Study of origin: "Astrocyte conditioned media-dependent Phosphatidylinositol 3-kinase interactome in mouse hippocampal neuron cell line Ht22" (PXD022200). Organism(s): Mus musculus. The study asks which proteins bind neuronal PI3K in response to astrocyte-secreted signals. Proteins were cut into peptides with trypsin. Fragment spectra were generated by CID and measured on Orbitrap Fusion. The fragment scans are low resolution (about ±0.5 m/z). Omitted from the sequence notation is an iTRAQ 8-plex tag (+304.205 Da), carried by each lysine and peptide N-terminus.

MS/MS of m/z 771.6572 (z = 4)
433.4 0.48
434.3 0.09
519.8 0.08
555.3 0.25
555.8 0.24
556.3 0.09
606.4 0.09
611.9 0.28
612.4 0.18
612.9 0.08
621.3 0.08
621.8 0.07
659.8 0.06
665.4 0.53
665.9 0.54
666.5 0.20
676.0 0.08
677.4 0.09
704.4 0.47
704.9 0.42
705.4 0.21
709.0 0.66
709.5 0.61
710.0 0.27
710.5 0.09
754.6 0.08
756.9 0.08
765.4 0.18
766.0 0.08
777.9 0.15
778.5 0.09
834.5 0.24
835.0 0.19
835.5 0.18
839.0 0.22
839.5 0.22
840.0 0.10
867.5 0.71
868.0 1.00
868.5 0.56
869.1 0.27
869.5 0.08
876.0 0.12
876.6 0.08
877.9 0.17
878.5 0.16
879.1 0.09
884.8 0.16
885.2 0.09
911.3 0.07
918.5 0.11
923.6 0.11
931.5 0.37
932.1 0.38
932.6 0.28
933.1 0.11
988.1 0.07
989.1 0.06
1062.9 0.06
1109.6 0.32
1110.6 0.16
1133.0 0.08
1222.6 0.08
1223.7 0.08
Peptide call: QPDFMDALQGFLSPLNPAHQLGNLR (probable)
PTMs: only the fixed ones; Molecular formula: C131[13C]7H215N38[15N]O39S; Share of listed intensity explained: 36%; Bonds covered: 9 of 24; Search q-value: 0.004; Protein's organism: Mus musculus
Peak identities: y16²⁺ (867.5), y13²⁺ (709.0), y12²⁺ (665.4), b1 (433.4), y17²⁺ (931.5), b7 (1109.6), y5-NH3 or b7²⁺ (555.3), b12²⁺ (834.5), y15²⁺ (839.0), y14²⁺ (765.4), b13²⁺ (877.9), b7 M+1 (1110.6), y24³⁺ (884.8), b5 (923.6), b1 M+1 (434.3), b8 (1222.6), y17³⁺ (621.3), b8 M+1 (1223.7), y18²⁺ (988.1)